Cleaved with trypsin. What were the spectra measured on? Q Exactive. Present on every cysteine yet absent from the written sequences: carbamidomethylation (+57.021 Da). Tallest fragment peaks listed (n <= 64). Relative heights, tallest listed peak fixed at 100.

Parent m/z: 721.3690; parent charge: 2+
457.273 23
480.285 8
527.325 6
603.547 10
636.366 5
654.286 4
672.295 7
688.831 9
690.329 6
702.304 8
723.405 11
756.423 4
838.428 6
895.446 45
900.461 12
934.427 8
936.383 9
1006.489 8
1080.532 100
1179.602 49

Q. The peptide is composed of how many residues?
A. Its length is 14 residues.

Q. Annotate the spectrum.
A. 480.285 (y(4)), 636.366 (y(6)), 723.405 (y(7)), 838.428 (y(8)), 895.446 (y(9)), 1080.532 (y(11)), 1179.602 (y(12)), 1006.489 (y(10)-NH3), 702.304 (b(7)-NH3)

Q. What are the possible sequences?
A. {"VYVGQGDSGVSFVK": "85%", "another sequence or form": "15%"}